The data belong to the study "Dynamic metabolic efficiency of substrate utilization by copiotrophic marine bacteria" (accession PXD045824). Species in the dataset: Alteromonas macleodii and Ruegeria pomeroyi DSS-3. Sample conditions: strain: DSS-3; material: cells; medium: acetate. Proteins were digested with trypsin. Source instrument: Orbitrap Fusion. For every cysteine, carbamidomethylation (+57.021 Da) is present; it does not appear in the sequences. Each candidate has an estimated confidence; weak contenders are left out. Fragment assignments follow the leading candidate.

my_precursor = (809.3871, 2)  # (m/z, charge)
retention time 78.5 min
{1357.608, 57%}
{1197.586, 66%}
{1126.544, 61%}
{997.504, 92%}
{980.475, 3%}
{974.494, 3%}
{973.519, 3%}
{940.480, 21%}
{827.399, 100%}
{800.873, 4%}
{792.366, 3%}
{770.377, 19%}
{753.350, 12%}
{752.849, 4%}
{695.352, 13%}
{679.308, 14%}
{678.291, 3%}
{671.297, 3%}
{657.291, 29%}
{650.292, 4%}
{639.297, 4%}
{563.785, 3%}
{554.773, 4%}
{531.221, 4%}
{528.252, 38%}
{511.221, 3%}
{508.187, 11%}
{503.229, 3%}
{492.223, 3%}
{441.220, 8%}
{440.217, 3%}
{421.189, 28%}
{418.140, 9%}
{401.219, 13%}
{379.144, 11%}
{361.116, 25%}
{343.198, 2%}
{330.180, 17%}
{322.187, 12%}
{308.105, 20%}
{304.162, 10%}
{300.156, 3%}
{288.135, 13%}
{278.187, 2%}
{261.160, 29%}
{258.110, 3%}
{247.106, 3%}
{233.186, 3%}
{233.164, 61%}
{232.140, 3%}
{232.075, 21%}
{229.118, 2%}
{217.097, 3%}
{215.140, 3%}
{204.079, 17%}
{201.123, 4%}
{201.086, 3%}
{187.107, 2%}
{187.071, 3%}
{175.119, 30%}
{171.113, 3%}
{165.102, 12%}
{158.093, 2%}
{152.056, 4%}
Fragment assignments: 827.399 (y7); 997.504 (y9); 1197.586 (y11); 233.164 (a2); 1126.544 (y10); 1357.608 (y12); 528.252 (y4); 175.119 (y1); 657.291 (y5); 261.160 (b2); 421.189 (b3); 361.116 (int(CAE)); 940.480 (y8); 232.075 (int(CA)); 308.105 (int(FC)); 770.377 (y6); 204.079 (int(CA-CO)); 679.308 (y12(2+)); 753.350 (y6-NH3); 379.144 (int(FCA)); 508.187 (int(FCAE)); 304.162 (y2); 418.140 (int(CAEG)); 441.220 (y3); 752.849 (y13(2+)); 650.292 (a6); 800.873 (precursor-NH3(2+)); 554.773 (y10-H2O(2+)); 980.475 (y9-NH3); 511.221 (y4-NH3); 492.223 (b4); 187.071 (int(EG)); 678.291 (b6); 258.110 (int(AEG)); 300.156 (int(EGL)); 563.785 (y10(2+)); 201.086 (int(AE)); 171.113 (int(GL)); 158.093 (y1-NH3)
Possible peptides:
  IFCAEGLGLESHER | high
Monoisotopic mass: 1616.7617 Da
Error: -1.3 ppm
Bond coverage: 13 of 13
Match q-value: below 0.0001
Neutral mass: 1616.760 Da
Order not shown by the fragments: none